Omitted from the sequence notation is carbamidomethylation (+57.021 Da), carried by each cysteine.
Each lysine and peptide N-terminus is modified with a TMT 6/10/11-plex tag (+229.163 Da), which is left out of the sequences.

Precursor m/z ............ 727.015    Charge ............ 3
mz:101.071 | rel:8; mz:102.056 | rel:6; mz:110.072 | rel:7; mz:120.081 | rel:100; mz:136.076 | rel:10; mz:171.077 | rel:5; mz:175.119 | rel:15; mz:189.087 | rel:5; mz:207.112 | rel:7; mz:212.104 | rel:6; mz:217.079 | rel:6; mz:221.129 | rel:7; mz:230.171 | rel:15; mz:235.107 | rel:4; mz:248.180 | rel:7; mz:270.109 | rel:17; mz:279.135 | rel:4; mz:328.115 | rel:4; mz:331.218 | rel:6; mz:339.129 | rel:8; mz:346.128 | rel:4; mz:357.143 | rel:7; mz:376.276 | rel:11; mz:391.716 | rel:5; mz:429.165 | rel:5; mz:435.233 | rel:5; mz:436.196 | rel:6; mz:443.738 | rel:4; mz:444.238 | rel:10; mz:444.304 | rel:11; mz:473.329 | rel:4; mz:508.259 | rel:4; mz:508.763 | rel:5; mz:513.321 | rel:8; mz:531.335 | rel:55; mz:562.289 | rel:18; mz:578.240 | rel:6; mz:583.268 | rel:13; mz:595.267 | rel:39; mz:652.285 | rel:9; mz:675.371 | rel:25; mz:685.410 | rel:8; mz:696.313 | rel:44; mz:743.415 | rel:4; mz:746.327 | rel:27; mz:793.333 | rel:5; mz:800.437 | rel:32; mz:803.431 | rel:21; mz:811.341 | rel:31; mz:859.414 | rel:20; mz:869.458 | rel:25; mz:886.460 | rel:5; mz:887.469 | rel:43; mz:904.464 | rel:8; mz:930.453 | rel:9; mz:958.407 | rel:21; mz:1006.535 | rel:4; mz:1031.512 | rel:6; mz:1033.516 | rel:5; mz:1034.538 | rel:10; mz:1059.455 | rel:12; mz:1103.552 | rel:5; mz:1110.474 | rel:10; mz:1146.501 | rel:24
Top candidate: MNSLQTEDTAIYFCTR
Probability correct: 99%
Molecular formula: C90[13C]4H148N23[15N]O31S2 | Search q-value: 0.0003 | Observed mass: 2178.023 Da | Order taken from the database: M1-S3, C14-T15
Explained peaks: 101.071 immonium Q; 102.056 immonium E; 120.081 immonium F; 136.076 immonium Y; 175.119 y1; 230.171 cleaved tag; 328.115 int TED-H2O; 346.128 int TED; 436.196 y3; 562.289 b3; 583.268 y4; 675.371 b4; 746.327 y5; 803.431 b5; 859.414 y6; 886.460 b6-H2O; 904.464 b6; 930.453 y7; 1031.512 y8; 1033.516 b7

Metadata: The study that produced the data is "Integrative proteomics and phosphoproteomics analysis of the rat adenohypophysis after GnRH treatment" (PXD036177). The sample originates from Rattus norvegicus. Experimental condition: material: adenohypophysis; multiplexed conditions: negative control and GnRH (gonadorelin) treated. Enzyme: trypsin. Spectra were acquired by HCD fragmentation; the instrument was Q Exactive HF.